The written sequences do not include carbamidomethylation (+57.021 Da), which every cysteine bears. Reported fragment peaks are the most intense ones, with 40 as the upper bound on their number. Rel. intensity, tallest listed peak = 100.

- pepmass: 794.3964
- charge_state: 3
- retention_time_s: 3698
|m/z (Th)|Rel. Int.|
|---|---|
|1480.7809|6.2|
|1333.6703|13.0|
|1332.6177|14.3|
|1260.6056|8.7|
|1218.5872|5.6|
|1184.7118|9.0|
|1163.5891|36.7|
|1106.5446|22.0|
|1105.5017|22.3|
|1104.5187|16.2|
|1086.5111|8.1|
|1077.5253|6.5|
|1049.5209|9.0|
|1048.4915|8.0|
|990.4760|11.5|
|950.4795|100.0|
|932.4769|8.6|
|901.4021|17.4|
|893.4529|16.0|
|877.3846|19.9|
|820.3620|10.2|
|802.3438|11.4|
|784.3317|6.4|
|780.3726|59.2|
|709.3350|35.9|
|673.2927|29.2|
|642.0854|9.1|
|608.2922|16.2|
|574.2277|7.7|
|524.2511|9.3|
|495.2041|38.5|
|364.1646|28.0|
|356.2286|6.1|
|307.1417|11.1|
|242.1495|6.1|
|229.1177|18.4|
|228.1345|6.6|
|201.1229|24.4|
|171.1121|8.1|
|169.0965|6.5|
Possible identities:
#1 VEPGSTCAVFGLGGVGLATIMGCK: 0.99
Mods: only the fixed ones | Formula: C102H169N27O32S3 | Bonds covered: 15 of 23 | Species: Canis lupus | Observed mass: 2380.167 Da | Order taken from the database: V1-E2, P3-A8, C23-K24
Fragment ions: y9 at 950.4795, y7 at 780.3726, y4 at 495.2041, y12 at 1163.5891, y6 at 709.3350, y3 at 364.1646, a2 at 201.1229, b11 at 1105.5017, b2 at 229.1177, b9 at 901.4021, y5 at 608.2922, y8 at 893.4529, b14 at 1332.6177, y14 at 1333.6703, b8 at 802.3438, y2 at 307.1417, y9-H2O at 932.4769, internal-AV at 171.1121, b10 at 1048.4915, internal-PGSTCA at 574.2277, internal-GLG at 228.1345, b8-H2O at 784.3317, y15 at 1480.7809, internal-GLA at 242.1495, b12 at 1218.5872

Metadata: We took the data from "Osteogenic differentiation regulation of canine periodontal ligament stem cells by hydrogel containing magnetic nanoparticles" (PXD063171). The sample analysed here came from Canis lupus lupus. Digested with trypsin. Instrument used: Q Exactive.